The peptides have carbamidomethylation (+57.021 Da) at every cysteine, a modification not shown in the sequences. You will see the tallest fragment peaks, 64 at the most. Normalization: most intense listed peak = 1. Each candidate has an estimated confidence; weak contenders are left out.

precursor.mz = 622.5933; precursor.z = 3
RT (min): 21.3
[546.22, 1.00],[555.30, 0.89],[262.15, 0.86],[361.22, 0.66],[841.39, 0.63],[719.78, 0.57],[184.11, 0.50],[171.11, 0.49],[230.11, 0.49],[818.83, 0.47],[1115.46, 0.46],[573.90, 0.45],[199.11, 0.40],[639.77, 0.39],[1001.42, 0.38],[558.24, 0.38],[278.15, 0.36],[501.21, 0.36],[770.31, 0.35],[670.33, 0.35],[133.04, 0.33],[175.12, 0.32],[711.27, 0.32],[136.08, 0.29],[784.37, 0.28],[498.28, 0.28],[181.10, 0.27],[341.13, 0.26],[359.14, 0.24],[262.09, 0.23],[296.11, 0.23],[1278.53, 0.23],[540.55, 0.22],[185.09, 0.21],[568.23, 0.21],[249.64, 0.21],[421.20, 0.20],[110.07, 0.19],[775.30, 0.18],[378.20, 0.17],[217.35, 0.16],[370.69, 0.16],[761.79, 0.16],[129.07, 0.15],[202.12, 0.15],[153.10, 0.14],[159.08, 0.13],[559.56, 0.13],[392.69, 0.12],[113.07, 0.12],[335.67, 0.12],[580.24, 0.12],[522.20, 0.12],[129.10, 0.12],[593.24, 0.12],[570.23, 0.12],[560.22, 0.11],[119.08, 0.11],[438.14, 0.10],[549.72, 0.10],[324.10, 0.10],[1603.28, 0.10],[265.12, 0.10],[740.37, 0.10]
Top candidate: AGTPTCYNCGNDGHVSR - 0.99
Formula: C73H112N26O28S2 | Theoretical neutral mass: 1864.7581 Da | Matched intensity: 81% | Backbone bonds with an ion: 15 of 16 | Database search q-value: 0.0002 | Source protein: Zinc knuckle domain protein (A0A0F7SHP6) | Residues: 20-36 | Neutral mass: 1864.758 Da | Residues whose order the peaks leave open: A1-G2
Annotated peaks: 546.22 y(14) 3+, 555.30 y(5), 262.15 y(2), 361.22 y(3), 841.39 y(8), 719.78 y(12) 2+, 171.11 int(TP-CO), 230.11 b(3), 818.83 y(14) 2+, 1115.46 y(10), 199.11 int(TP), 639.77 y(11) 2+, 1001.42 y(9), 558.24 y(10) 2+, 278.15 y(5) 2+, 501.21 y(9) 2+, 770.31 y(13) 2+, 670.33 y(6), 133.04 C(cam) immonium, 175.12 y(1), 711.27 y(12)-NH3 2+, 136.08 Y immonium, 784.37 y(7), 498.28 y(4), 181.10 int(TP-H2O), 341.13 int(PTC-H2O), 359.14 int(PTC), 262.09 int(TC), 296.11 int(CY-CO), 1278.53 y(11), 249.64 y(4) 2+, 421.20 y(8) 2+, 110.07 H immonium, 761.79 y(13)-NH3 2+, 129.07 b(2), 202.12 a(3), 159.08 int(GT), 392.69 y(7) 2+, 335.67 y(6) 2+, 522.20 int(PTCY), 570.23 b(6)-H2O, 438.14 int(CYN), 549.72 y(10)-NH3 2+, 324.10 int(CY)

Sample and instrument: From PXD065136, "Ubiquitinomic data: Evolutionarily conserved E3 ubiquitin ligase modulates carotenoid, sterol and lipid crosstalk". The sample was taken from Phaffia rhodozyma. Sample details: strain: CBS 6938; material: cells; time: 12 h culture; extract: K-ε-GG ubiquitin remnant peptide enrichment. The digest was prepared with trypsin. Peptides were fragmented with HCD and the spectra were recorded on Q Exactive HF-X.